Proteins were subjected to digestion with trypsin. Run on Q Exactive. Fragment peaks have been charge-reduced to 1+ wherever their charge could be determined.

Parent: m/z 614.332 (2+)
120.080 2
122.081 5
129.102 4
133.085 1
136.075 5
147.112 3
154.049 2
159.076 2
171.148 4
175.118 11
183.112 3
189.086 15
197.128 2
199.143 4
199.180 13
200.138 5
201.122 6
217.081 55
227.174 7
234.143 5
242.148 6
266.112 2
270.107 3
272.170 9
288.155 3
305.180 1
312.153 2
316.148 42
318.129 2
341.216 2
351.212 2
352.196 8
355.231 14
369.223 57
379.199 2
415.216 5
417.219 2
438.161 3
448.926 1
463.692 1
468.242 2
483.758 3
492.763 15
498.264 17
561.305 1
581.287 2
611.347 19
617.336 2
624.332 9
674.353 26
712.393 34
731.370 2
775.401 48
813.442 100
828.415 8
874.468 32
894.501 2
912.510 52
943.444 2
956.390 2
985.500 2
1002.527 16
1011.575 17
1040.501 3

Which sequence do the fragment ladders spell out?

The uncharged mass of the precursor at m/z 614.332 (2+) is 1226.649 Da.

Starting from water plus a proton (19.018), the y series reads from the C-terminus:
y1 175.118: +156.100 = R
y2 272.170: +97.052 = P
y3 369.223: +97.053 = P
y4 498.264: +129.041 = E
y5 611.347: +113.083 = L/I
y6 712.393: +101.046 = T
y7 813.442: +101.049 = T
y8 912.510: +99.068 = V
y9 1011.575: +99.065 = V
Remaining mass between the last y ion and MH+: 216.08 = a gap, perhaps C + L/I, or D + T, or E + S

For the b series, read from the N-terminus and start from a proton (1.007):
b2 217.081: +216.074 = a gap, perhaps C + L/I, or D + T, or E + S
b3 316.148: +99.067 = V
b4 415.216: +99.068 = V

That gives [216.074 Da]VVTTLEPPR; these steps do not settle the rest. I and L are not distinguished.

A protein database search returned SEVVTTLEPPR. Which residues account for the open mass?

- SE: calculated 216.075, observed 216.074
Its calculated mass is 1226.651 Da, and the precursor gives 1226.649.

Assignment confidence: almost certain
Identified fragments: {"y7": 813.442, "y3": 369.223, "b2": 217.081, "y8": 912.510, "b3": 316.148, "y6": 712.393, "y5": 611.347, "y9": 1011.575, "y4": 498.264, "a2": 189.086, "y1": 175.118, "y2": 272.170, "y3-NH3": 352.196, "internal VT": 201.122, "b4": 415.216, "internal VV-CO": 171.148, "internal VV": 199.143, "internal VT-H2O": 183.112, "a3": 288.155, "y8-H2O": 894.501, "y3-H2O": 351.212}